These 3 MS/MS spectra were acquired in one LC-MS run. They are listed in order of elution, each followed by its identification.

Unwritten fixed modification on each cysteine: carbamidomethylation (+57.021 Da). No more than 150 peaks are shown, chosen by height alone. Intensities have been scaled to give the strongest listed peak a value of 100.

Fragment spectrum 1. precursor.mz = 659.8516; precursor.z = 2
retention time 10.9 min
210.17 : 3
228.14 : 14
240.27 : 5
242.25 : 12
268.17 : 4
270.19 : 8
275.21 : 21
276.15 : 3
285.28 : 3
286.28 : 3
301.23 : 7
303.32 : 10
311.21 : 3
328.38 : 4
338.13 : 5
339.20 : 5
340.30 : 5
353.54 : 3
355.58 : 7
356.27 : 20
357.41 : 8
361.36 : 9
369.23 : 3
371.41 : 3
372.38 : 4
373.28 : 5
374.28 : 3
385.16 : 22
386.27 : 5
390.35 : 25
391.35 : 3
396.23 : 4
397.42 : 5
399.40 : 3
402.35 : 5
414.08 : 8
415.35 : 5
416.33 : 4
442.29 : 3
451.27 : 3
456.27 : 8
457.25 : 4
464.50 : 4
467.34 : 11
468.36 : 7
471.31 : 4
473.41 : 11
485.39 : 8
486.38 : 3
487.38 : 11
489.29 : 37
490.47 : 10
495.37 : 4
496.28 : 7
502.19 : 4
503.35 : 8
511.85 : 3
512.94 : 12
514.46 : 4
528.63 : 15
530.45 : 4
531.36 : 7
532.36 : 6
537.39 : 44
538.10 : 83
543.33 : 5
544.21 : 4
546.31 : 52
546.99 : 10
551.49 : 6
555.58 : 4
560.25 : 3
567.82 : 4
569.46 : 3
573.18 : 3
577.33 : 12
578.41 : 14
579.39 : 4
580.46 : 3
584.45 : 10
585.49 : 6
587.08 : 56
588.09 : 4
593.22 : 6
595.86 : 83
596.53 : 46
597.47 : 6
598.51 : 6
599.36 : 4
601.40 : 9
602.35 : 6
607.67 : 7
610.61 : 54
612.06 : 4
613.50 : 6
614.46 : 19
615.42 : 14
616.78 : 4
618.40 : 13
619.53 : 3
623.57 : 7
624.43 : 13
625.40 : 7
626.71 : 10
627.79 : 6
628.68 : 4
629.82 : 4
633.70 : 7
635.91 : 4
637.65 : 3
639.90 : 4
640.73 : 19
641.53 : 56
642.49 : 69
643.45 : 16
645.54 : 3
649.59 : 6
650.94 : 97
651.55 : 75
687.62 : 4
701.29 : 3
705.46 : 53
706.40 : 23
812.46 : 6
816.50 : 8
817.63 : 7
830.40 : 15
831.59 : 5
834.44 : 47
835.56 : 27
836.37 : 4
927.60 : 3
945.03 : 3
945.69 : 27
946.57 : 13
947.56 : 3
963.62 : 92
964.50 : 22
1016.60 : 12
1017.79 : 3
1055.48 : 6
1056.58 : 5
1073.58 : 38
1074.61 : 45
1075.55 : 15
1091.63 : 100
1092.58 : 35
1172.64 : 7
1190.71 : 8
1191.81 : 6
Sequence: VKQEESESVRK
How sure: almost certain
Calculated monoisotopic mass: 1317.6888 Da
Precursor error: -0.1 ppm
Taxon: Mus musculus
Order not shown by the fragments: none
What each peak is: 210.17 = b2-H2O, 228.14 = b2, 303.32 = y2, 328.38 = a3, 356.27 = b3, 402.35 = y3, 467.34 = b4-H2O, 485.39 = b4, 486.38 = b4+i, 489.29 = y4, 490.47 = y4+i, 546.31 = y9(2+), 587.08 = b10(2+), 601.40 = y5-NH3 or y10-H2O(2+), 610.61 = y10(2+), 614.46 = b5, 618.40 = y5, 619.53 = y5+i, 650.94 = p-H2O(2+), 705.46 = y6, 706.40 = y6+i, 812.46 = b7-H2O, 816.50 = y7-H2O, 830.40 = b7, 831.59 = b7+i, 834.44 = y7, 835.56 = y7+i, 963.62 = y8, 964.50 = y8+i, 1016.60 = b9, 1017.79 = b9+i, 1091.63 = y9, 1092.58 = y9+i, 1172.64 = b10

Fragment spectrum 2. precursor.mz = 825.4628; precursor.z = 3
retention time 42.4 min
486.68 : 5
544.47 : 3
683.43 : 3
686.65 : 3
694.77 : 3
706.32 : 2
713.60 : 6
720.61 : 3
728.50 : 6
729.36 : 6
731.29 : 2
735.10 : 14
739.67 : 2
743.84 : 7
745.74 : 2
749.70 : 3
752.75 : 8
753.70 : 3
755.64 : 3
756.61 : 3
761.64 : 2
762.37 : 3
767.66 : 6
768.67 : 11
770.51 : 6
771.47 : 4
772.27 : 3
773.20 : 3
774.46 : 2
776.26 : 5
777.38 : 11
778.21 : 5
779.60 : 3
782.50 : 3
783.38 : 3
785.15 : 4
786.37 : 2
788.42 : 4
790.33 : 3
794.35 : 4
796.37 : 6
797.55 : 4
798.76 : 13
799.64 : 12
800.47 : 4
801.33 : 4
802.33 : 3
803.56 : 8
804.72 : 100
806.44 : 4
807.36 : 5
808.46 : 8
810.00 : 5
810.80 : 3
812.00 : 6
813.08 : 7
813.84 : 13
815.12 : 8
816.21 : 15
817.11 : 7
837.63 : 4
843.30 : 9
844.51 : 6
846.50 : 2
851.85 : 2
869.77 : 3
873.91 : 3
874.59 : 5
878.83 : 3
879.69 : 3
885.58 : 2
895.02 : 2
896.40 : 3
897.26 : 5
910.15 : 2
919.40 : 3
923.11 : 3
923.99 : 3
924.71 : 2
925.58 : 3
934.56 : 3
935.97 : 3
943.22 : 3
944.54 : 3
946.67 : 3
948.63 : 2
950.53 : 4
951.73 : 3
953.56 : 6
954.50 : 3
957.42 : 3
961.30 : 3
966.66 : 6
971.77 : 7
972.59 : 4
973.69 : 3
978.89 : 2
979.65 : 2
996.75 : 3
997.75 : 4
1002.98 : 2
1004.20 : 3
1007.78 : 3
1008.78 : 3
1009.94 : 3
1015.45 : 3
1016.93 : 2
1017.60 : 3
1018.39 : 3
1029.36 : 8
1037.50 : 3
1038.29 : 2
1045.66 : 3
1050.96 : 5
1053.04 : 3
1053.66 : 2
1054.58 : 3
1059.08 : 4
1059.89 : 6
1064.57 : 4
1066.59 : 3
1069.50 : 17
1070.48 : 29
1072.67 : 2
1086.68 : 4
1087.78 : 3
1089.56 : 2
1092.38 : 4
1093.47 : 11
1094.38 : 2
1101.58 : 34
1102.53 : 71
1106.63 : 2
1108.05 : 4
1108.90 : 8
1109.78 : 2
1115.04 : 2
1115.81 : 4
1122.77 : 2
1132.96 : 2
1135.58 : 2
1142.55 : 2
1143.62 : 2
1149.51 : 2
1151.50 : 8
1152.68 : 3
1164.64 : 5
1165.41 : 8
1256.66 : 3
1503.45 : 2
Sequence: SGKPAELLKM[+15.9949]FGIDKDAIVQAVK
How sure: almost certain
Calculated monoisotopic mass: 2473.3614 Da
Precursor error: +2.1 ppm
Taxon: Mus musculus
Order not shown by the fragments: S1-K3, P4-L7, L8-F11, G12-I13, D14-K15, A17-K23
What each peak is: 683.43 = b7, 728.50 = y7, 735.10 = y20(3+), 816.21 = b15(2+), 843.30 = y8, 1069.50 = y10-NH3, 1070.48 = b20-H2O(2+), 1086.68 = y10, 1087.78 = y10+i, 1101.58 = y20(2+), 1256.66 = y12

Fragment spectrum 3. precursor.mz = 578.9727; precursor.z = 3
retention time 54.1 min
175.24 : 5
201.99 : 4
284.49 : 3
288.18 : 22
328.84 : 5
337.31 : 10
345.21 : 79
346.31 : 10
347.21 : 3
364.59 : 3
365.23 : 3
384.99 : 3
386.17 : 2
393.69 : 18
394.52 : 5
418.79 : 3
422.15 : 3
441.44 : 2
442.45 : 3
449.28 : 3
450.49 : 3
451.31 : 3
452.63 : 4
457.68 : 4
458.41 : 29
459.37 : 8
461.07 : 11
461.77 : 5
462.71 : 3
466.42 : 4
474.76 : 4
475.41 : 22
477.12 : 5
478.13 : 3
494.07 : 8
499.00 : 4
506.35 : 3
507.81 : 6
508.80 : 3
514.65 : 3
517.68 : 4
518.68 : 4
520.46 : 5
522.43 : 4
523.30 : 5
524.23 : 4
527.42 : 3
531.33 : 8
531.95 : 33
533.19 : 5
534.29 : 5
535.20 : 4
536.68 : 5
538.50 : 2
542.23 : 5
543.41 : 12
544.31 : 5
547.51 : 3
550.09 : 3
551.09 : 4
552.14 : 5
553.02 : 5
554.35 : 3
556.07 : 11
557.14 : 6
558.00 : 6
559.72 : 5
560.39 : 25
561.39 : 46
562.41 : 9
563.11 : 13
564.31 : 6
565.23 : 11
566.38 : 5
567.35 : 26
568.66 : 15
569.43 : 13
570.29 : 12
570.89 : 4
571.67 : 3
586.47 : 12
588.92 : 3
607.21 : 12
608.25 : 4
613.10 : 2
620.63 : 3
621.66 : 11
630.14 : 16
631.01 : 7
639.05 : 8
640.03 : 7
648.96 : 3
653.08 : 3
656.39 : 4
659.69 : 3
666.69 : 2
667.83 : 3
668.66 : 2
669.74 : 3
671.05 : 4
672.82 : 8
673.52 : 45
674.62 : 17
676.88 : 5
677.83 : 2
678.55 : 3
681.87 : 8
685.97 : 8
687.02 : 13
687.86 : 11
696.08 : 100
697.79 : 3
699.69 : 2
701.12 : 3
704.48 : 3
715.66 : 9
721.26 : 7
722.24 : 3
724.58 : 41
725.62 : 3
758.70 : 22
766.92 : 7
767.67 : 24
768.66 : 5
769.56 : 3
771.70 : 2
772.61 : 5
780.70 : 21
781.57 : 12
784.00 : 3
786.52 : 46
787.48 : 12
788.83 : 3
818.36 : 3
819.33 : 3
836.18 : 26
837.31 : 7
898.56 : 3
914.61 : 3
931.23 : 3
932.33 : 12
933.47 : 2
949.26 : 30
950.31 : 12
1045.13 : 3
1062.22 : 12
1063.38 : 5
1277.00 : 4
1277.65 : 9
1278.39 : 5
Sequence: TVTEQNM[+15.9949]EIEKLRK
How sure: almost certain
Calculated monoisotopic mass: 1733.8982 Da
Precursor error: -1.1 ppm
Taxon: Mus musculus
Order not shown by the fragments: T1-M7, E10-K14
What each peak is: 337.31 = y5(2+) or b6(2+), 458.41 = y7(2+), 475.41 = b8(2+), 531.95 = y8(2+) or b9(2+), 673.52 = y5, 674.62 = y5+i, 786.52 = y6, 787.48 = y6+i, 949.26 = b8, 950.31 = b8+i

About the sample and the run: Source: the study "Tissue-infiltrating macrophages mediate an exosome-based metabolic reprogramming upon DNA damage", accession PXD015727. Sample from Mus musculus. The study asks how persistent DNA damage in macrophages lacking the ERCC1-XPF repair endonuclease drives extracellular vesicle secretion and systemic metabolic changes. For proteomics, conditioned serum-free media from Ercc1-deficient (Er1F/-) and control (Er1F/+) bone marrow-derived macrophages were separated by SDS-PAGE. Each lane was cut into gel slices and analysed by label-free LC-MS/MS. Recorded for this sample: run type: fraction series; material: bone marrow-derived macrophage conditioned medium; medium: serum-free medium; time: 24 hours culture; extract: SDS-PAGE gel slices, in-gel trypsin digest. Proteolysis was carried out with trypsin. Acquired on LTQ Orbitrap. Low-resolution MS/MS; allow 0.5 m/z on fragment masses.